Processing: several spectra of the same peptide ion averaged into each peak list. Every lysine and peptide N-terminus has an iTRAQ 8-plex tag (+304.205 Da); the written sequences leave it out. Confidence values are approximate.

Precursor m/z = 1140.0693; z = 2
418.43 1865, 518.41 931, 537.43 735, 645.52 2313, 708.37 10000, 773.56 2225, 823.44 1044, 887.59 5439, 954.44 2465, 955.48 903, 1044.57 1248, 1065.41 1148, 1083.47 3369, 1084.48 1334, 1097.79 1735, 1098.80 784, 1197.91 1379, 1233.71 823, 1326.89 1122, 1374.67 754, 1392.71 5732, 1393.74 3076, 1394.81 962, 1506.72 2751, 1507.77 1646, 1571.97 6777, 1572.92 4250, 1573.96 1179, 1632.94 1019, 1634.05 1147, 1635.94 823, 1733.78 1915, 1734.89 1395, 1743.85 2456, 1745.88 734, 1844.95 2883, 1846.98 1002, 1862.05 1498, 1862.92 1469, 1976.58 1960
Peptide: IQVQNPIVEMDGDEMTR 0.99
Calculated monoisotopic mass: 2278.1240 Da; Explained intensity: 84%; Cleavages seen: 11 of 16; Source protein: Isocitrate dehydrogenase [NADP], chloroplastic/mitochondrial (At5g14590, Q8LPJ5); Residues: 76-92; Order not fixed by the main ion series: P6-I7, G12-D13, E14-R17
Explained peaks: 708.37 (y6) | 1571.97 (b11) | 1392.71 (y12) | 887.59 (b5) | 1572.92 (b11 iso1) | 1083.47 (y9) | 1393.74 (y12 iso1) | 1844.95 (y16-NH3 or a14) | 1506.72 (y13) | 954.44 (y8) | 1743.85 (b13) | 645.52 (b3) | 773.56 (b4) | 1733.78 (y15) | 418.43 (b1) | 1097.79 (b7) | 1507.77 (y13 iso1) | 1862.05 (y16) | 1862.92 (y16 iso1) | 1734.89 (y15 iso1) | 1084.48 (y9 iso1) | 1065.41 (y9-H2O) | 823.44 (y7) | 518.41 (a2) | 955.48 (y8 iso1) | 1098.80 (b7 iso1) | 1374.67 (y12-H2O)

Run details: The sample derives from Arabidopsis thaliana. Peptide fragmentation: CID. The fragment scans are low resolution (about ±0.5 m/z).